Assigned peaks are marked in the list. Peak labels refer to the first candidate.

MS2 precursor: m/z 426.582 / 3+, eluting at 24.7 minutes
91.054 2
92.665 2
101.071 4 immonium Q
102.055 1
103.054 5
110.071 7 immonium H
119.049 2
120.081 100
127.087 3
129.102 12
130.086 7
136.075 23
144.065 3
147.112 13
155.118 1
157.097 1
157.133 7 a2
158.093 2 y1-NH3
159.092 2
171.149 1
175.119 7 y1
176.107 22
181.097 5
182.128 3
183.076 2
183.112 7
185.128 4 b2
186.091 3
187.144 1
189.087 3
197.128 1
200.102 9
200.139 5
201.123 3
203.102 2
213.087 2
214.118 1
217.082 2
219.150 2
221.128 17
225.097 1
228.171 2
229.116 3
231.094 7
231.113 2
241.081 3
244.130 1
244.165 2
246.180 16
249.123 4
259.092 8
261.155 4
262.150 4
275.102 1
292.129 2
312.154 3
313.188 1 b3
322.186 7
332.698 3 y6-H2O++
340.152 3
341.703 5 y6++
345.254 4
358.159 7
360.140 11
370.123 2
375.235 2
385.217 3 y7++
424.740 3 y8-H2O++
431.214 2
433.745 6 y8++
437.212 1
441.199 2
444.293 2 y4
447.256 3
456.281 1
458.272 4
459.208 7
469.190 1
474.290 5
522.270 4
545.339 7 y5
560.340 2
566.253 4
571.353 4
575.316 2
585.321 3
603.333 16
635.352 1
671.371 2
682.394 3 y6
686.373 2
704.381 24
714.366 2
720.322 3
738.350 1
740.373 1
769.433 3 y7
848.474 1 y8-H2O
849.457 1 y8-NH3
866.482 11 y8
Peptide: LAQVPSHTVVAR
Confidence in the match: 90%
Formula: C56H96N18O16
Matched intensity: 14%
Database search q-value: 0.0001
Source protein: Serotransferrin (TF, P02787)
Termini: one end was not made by the enzyme

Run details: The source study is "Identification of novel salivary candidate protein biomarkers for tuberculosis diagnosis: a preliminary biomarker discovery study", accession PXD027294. organism=Homo sapiens. Salivary proteins methanol/chloroform precipitated, FASP trypsin digestion, C18 desalting; nanoLC C18 (60 min 6-40% acetonitrile gradient) on Q Exactive Orbitrap, top-10 data-dependent acquisition, positive mode. Enzymatic digestion was performed using trypsin. Fragment spectra were generated by HCD and measured on Q Exactive.